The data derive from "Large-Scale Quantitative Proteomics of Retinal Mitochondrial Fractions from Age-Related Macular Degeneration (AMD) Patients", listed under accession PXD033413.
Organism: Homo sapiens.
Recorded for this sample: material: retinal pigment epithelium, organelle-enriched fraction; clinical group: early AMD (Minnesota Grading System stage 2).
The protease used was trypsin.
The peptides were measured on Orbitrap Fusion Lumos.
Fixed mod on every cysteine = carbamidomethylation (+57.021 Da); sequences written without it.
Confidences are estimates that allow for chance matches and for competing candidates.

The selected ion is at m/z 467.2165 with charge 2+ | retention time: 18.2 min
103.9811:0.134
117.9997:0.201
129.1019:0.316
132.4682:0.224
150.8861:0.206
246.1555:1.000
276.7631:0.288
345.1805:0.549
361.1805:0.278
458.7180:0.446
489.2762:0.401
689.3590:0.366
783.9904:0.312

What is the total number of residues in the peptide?
8 residues in total.

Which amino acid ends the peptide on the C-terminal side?
Residue: arginine (R).

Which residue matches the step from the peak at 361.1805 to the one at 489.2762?
Taking the difference yields 128.0957, in agreement with lysine (K), residue mass 128.0950.

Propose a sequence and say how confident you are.
EDAEKDAR, near certain

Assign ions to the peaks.
y2 (246.16); y3 (361.18); y4 (489.28); y6 (689.36); y6^2 (345.18)

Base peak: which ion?
The identity of the m/z 246.1555 peak is y2: the last 2 residues (AR), charge 1+.

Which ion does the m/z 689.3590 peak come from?
At m/z 689.3590 the ion is y6, which denotes the last 6 residues (AEKDAR), charge 1+.

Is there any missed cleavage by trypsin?
1 altogether: after K5.

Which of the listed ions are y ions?
y2, y3, y4 and y6.